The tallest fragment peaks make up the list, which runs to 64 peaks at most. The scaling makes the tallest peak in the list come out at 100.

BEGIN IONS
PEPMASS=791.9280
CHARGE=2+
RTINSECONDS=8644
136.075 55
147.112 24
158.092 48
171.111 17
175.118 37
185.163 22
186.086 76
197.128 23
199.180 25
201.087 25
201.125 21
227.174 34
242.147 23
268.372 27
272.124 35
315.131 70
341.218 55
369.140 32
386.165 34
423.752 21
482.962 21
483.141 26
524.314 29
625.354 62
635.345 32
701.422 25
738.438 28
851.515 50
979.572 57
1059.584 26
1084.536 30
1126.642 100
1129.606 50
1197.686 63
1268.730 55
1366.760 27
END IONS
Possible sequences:
- NAEAAFQLITYLTK	50%
- NAEAAFQLITYITK	50%
Measured neutral mass: 1581.841 Da
Ions assigned (first sequence):
1126.642 y9
186.086 b2
315.131 b3
1197.686 y10
625.354 y5
979.572 y8
136.075 imm Y
1268.730 y11
851.515 y7
158.092 a2
272.124 int(AEA)
227.174 int(LI)
386.165 b4
369.140 b4-NH3
524.314 y4
738.438 y6
199.180 int(LI-CO)
201.087 int(AE)
147.112 y1
242.147 int(QL)

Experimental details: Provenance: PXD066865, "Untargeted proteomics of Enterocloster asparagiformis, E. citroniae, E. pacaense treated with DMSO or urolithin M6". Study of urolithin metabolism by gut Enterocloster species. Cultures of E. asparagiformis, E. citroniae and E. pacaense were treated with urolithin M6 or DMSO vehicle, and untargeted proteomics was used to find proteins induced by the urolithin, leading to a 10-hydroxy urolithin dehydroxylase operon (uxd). Sample details: material: cell lysate; treatment: vehicle (DMSO); time: 4 h. The sample was digested using trypsin. The mass spectrometer used for acquisition was Orbitrap Fusion.